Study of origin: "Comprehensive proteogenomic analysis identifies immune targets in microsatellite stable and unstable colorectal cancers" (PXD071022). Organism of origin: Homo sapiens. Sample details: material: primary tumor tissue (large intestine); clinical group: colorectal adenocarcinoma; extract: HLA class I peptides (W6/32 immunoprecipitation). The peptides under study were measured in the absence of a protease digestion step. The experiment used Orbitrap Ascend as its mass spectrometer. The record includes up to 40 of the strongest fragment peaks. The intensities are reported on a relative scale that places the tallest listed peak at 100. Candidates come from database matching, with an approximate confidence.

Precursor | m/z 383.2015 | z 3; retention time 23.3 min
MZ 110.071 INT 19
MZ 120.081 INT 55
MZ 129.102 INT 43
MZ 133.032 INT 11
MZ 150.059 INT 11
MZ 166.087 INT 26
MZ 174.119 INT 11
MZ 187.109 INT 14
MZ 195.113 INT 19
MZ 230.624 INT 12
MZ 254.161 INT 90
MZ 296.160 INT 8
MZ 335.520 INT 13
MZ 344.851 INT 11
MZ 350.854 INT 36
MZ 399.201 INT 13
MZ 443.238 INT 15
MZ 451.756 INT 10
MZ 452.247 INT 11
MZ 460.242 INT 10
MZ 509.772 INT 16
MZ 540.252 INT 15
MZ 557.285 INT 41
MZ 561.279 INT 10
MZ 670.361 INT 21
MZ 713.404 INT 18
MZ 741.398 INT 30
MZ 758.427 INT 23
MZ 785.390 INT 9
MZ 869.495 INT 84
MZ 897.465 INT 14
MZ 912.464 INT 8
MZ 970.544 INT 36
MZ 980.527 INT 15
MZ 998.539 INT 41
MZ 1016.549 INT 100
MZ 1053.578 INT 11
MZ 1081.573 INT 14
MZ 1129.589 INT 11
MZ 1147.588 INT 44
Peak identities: 150.059: y1 +M; 296.160: y5++; 557.285: b4; 670.361: b5 +I; 741.398: b6 +A; 869.495: b7 +K; 998.539: b8 +E; 540.252: b4-NH3; 980.527: b8-H2O; 713.404: a6; 970.544: a8; 1147.588: parent
Top candidate: RERDIAKEM (prob. 0.99)
Error: +1.0 ppm
Intensity explained: 36%
Bond coverage: 5 of 8
Protein match: THO complex subunit 2 (THOC2, Q8NI27)
Residues: 1365-1373
Measured neutral mass: 1146.583 Da